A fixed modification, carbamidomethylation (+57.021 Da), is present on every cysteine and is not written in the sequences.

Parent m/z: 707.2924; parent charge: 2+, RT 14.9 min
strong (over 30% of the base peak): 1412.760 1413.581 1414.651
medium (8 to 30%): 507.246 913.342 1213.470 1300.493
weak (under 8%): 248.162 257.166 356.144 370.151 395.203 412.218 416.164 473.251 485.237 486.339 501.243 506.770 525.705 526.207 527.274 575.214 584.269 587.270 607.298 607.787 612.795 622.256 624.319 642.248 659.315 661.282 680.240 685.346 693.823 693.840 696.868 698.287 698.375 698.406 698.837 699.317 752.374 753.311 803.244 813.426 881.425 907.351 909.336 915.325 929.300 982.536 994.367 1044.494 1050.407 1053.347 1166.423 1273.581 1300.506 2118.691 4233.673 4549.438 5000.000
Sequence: ISYHCMDSGDTK - near certain, 99%
Monoisotopic mass: 1412.5701 Da
Share of listed intensity explained: 51%
Bond coverage: 10 of 11
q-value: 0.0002
Measured neutral mass: 1412.570 Da
Stretches of unproven order: T11-K12
Matched peaks: 248.162 y2, 473.251 a4, 501.243 b4, 507.246 y5, 525.705 y9(2+), 526.207 b9(2+), 622.256 y6, 642.248 y11-NH3(2+), 661.282 b5, 698.287 precursor-H2O(2+), 753.311 y7, 907.351 b7, 913.342 y8, 994.367 b8, 1050.407 y9, 1166.423 b10, 1213.470 y10, 1300.493 y11, 1413.581 precursor

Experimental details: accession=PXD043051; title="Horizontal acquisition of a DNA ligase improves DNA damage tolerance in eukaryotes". The biological source of the sample is Adineta vaga. Experimental condition: material: whole animal soluble protein extract. Peptides were generated by digestion with trypsin. Run on timsTOF Pro.